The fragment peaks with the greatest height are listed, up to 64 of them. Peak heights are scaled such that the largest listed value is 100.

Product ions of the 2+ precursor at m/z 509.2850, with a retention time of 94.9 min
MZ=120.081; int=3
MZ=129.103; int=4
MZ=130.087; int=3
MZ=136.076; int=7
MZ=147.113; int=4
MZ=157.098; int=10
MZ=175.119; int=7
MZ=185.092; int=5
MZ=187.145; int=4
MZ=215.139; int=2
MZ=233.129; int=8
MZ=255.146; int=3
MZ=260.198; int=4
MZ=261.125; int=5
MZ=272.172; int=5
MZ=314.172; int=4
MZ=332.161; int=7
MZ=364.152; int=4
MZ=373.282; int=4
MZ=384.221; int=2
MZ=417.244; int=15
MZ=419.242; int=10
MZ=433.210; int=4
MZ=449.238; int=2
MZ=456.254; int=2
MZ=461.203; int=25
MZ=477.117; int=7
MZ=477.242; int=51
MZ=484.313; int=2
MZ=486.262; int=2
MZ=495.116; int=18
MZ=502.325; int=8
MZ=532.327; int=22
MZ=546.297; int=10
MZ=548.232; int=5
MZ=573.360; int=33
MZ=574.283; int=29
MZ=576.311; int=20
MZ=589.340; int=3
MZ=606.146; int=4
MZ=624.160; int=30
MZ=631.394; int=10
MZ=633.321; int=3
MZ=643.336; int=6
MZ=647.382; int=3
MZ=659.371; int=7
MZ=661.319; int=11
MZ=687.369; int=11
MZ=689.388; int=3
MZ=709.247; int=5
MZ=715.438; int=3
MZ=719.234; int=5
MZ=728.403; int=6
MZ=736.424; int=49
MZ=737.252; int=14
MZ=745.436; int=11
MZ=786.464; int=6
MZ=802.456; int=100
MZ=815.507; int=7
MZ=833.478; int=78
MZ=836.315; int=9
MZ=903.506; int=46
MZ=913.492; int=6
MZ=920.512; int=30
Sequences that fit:
* PSPYAELLK	99%
Mods: none; Calculated monoisotopic mass: 1016.5542 Da; Mass error: +1.2 ppm; Intensity explained: 37%; Backbone bonds with an ion: 8 of 8; Protein: Dense granule protein 4 (GRA4, Q27002); Position in protein: 329-337; Measured neutral mass: 1016.555 Da; Order not fixed by the main ion series: none
Ions assigned:
mz,ion
147.113,y1+
260.198,y2+
373.282,y3+
502.325,y4+
573.360,y5+
736.424,y6+
833.478,y7+
417.244,y7++
920.512,y8+
185.092,b2+
129.103,y1-H2O+
130.087,y1-NH3+
484.313,y4-H2O+
157.098,a2+
314.172,internal-AEL
332.161,internal-PYA
364.152,internal-YAE
461.203,internal-PYAE
687.369,internal-PYAELL
136.076,imm Y

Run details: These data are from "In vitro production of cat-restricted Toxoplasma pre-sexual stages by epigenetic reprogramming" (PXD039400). Species in the dataset: Homo sapiens and Toxoplasma gondii RH. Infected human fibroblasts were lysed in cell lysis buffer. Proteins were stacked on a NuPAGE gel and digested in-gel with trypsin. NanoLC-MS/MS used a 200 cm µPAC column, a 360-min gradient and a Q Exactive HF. Proteolysis: trypsin. Instrument of acquisition: Q Exactive HF.